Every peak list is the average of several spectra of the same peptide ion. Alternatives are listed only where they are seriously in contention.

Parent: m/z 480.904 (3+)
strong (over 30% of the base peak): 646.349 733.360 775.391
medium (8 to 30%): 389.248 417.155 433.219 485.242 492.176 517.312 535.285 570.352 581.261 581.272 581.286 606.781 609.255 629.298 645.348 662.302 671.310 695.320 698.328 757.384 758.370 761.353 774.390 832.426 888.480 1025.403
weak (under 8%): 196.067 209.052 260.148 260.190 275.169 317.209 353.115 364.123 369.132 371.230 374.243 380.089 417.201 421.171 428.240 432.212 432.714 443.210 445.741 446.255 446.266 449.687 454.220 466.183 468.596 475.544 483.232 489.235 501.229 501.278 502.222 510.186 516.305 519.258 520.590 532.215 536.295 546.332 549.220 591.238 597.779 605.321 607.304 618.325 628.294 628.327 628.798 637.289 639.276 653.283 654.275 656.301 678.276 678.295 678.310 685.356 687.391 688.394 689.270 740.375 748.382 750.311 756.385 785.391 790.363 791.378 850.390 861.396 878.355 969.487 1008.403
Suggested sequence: VEENHVSAEELGK, probability 0.99
Modified residues: none | Elemental formula: C60H97N17O24 | Calculated mass: 1439.6892 Da | Explained intensity: 32% | Backbone bonds with an ion: 8 of 12
Labelled peaks:
y6	646.349
y7	733.360
y12++	671.310
b5	609.255
a5	581.261
y12-H2O++	662.302
y8	832.426
y9++	485.242
y11++	606.781
int(SAEE)	417.155
y6-NH3	629.298
int(EENH)	510.186
y3	317.209
y11-H2O++	597.779
y4	446.266
y4-H2O	428.240
y6-H2O	628.327
b12-NH3++	639.276
y9	969.487
b5-H2O	591.238
int(AEEL)	443.210

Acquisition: Source species: Zea mays. Fragmentation: CID.